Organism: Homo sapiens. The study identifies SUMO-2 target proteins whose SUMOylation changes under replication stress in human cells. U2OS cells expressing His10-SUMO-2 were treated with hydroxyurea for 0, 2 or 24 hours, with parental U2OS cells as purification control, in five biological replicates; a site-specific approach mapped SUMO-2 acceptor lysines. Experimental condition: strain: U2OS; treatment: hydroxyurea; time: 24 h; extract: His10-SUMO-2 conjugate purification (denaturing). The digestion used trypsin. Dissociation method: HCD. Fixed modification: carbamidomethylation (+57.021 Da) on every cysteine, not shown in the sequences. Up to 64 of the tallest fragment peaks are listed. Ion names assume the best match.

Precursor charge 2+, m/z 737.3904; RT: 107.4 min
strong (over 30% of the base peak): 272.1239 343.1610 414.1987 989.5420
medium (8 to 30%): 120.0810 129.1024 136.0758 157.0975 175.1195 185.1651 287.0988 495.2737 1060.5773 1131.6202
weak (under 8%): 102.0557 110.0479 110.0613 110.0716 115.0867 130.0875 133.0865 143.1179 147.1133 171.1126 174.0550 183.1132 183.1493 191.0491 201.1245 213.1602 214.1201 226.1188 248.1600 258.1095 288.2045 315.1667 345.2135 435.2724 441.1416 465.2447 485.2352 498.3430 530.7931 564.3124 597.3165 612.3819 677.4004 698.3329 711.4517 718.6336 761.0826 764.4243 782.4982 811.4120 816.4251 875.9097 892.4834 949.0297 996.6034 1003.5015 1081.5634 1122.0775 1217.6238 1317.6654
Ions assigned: 175.1195 is y1 | 288.2045 is y2 | 435.2724 is y3 | 564.3124 is y4 | 677.4004 is y5 | 764.4243 is y6 | 892.4834 is y7 | 989.5420 is y8 | 495.2737 is y8^2 | 1060.5773 is y9 | 530.7931 is y9^2 | 1131.6202 is y10 | 1317.6654 is y12 | 157.0975 is b1 | 272.1239 is b2 | 343.1610 is b3 | 414.1987 is b4 | 485.2352 is b5 | 129.1024 is a1 | 315.1667 is a3 | 183.1132 is int SL-H2O | 201.1245 is int SL | 214.1201 is int AAA | 226.1188 is int PQ | 258.1095 is int DAA | 102.0557 is immonium E | 120.0810 is immonium F
Peptide call: (+43.01)-LDAAAPQSLEFLR
Est. probability: 99%
Modified residues: carbamylation on the N-terminus | Chemical formula: C65H104N18O21 | Monoisotopic mass: 1472.7623 Da | Precursor error: +2.6 ppm | Cleavages seen: 12 of 12 | Protein match: FLYWCH-type zinc finger-containing protein 1 (FLYWCH1, Q4VC44) | Location: 106-118 | Protein's organism: Homo sapiens | Neutral mass: 1472.766 Da